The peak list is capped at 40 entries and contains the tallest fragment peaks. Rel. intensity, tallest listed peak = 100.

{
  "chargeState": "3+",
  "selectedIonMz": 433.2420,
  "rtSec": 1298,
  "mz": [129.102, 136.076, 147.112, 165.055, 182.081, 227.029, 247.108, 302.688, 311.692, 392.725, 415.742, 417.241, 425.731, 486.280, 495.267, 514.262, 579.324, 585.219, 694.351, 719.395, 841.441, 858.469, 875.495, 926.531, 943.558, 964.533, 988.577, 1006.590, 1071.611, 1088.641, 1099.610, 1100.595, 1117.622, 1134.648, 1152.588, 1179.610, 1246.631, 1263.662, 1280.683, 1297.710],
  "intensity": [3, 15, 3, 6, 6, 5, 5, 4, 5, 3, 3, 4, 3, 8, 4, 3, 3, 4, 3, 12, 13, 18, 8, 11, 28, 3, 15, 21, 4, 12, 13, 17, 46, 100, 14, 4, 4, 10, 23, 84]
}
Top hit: KRYRDRLQY
Assignment confidence: 0.99
Mods: none | Formula: C57H92N20O15 | Theoretical neutral mass: 1296.7051 Da | Explained intensity: 37% | Bonds covered: 6 of 8 | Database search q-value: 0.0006 | Organism: Homo sapiens | Precursor neutral mass: 1296.704 Da | Residues whose order the peaks leave open: K1-Y3
Interpreted peaks: y1 (182.081), y4 (579.324), y5 (694.351), y6++ (425.731), b4++ (302.688), b5 (719.395), b6 (875.495), b7 (988.577), y8-NH3 (1152.588), b6-NH3 (858.469), b7-NH3++ (486.280), b8-NH3 (1099.610), parent (1297.710), imm. Y (136.076)

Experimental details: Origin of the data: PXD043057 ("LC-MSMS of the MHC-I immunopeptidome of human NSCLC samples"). The specimen is from Homo sapiens. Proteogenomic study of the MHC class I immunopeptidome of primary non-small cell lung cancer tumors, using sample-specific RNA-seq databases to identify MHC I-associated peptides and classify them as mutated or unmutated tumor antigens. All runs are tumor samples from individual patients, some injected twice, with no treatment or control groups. Recorded for this sample: material: lung tumor tissue; clinical group: non-small cell lung carcinoma; extract: MHC class I immunoprecipitation (W6/32), eluted peptides. The peptides under study were measured in the absence of a protease digestion step. Instrument used: orbitrap.